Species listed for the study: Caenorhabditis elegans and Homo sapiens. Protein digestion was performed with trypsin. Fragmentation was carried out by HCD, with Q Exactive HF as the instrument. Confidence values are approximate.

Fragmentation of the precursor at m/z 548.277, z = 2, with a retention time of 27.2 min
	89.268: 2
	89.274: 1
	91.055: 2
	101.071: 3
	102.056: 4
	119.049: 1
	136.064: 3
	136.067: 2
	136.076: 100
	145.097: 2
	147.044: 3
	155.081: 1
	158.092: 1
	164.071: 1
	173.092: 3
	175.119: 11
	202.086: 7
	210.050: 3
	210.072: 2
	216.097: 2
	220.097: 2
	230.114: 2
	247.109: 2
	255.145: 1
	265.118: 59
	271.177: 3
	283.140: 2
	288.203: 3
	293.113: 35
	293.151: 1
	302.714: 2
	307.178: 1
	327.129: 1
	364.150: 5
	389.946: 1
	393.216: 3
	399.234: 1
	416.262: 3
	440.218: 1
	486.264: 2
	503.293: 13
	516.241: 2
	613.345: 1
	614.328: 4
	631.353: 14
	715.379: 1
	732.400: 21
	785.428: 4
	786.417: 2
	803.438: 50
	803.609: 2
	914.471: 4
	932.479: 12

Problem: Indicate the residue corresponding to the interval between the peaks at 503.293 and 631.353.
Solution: It works out to 128.060, which fits glutamine (Q) (residue mass 128.059).

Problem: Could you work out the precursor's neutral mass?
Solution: 1094.539 Da, where the mass equals 2 times (m/z − 1.00728).

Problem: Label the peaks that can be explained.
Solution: 101.071 immonium Q, 102.056 immonium E, 136.076 immonium Y, 145.097 int(AT-CO), 155.081 int(AT-H2O), 158.092 y1-NH3, 173.092 int(AT), 175.119 y1, 216.097 int(QS), 230.114 int(TQ), 265.118 a2, 271.177 y2-NH3, 288.203 y2, 293.113 b2, 307.178 y5-H2O++, 364.150 b3, 393.216 y7-H2O++, 399.234 y3-NH3, 416.262 y3, 486.264 y4-NH3, 503.293 y4, 613.345 y5-H2O, 614.328 y5-NH3, 631.353 y5, 715.379 y6-NH3, 732.400 y6, 785.428 y7-H2O, 786.417 y7-NH3, 803.438 y7, 914.471 y8-H2O, 932.479 y8

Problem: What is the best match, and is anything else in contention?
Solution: YEATQSQIR, 99%

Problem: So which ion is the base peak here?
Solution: m/z 136.076 is due to immonium Y, that is, the immonium ion of tyrosine.

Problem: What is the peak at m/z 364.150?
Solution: m/z 364.150 is labelled b3, which refers to the first 3 residues (YEA), charge 1+.

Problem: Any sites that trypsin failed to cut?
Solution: None.